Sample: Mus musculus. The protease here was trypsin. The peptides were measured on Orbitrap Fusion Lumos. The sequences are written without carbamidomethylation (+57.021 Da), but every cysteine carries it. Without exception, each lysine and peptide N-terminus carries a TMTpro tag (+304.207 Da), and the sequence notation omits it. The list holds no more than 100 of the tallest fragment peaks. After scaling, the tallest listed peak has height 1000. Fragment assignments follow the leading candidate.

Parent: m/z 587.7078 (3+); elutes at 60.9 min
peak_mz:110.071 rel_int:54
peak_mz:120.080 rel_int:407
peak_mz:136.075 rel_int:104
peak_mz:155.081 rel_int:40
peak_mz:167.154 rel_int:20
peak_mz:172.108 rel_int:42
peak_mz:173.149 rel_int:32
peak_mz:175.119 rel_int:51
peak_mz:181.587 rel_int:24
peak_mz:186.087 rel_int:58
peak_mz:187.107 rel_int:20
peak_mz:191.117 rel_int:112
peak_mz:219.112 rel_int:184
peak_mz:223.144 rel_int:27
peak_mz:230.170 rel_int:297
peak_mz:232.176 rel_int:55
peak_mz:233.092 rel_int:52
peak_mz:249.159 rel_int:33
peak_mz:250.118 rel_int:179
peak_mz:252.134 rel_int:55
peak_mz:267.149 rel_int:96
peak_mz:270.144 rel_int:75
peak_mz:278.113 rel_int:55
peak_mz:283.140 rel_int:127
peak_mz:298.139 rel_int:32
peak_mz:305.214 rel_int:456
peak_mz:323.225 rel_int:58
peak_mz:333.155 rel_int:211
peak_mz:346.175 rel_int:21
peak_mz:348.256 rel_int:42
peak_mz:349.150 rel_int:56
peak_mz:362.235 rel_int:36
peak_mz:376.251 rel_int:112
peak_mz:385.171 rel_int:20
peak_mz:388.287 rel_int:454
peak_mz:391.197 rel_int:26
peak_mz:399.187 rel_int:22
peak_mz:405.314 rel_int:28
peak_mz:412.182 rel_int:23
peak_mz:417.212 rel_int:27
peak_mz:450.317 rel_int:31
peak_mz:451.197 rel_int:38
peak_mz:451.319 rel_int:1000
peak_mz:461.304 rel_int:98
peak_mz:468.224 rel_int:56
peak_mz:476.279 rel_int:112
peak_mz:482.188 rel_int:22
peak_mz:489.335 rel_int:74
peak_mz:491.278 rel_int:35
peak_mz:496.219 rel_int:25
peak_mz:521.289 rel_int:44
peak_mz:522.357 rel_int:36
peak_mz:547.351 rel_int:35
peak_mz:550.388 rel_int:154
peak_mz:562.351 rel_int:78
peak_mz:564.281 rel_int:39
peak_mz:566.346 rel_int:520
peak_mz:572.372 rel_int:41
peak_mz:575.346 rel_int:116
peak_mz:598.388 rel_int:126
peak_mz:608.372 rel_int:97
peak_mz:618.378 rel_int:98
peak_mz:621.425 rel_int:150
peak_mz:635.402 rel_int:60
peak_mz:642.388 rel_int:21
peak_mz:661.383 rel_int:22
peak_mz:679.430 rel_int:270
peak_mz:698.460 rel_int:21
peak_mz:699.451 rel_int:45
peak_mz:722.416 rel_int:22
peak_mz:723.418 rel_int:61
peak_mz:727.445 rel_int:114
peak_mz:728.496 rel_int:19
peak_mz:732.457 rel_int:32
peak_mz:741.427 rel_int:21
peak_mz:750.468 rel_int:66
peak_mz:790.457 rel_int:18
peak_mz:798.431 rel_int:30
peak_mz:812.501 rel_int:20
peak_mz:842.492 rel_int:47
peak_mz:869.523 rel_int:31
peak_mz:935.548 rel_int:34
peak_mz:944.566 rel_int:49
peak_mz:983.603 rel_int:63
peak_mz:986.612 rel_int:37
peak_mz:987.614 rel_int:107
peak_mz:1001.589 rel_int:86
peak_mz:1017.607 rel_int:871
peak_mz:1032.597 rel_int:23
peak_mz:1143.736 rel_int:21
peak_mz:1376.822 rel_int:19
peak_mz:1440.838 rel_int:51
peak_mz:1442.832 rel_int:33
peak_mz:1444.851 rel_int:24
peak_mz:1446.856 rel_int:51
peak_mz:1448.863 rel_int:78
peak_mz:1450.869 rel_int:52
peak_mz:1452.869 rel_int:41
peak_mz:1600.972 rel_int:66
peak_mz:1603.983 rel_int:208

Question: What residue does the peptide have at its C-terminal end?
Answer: K, that is, lysine.

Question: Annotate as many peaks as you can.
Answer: y1 +K (451.319) | y4 +PYK (1143.736) | y4++ (572.372) | b1 +A (376.251) | b2 +I (489.335) | b3 +E (618.378) | a1 (348.256) | imm(Y) (136.075) | intact tag (305.214)

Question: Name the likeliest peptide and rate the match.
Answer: AIEPYKK, probable, 90%

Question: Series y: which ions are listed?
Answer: y1 and y4.

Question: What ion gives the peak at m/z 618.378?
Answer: The ion b3 accounts for m/z 618.378: the first 3 residues (AIE), charge 1+.

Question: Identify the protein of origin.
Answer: BCL2/adenovirus E1B 19 kDa protein-interacting protein 2 (Bnip2, O54940), residues 146 to 152.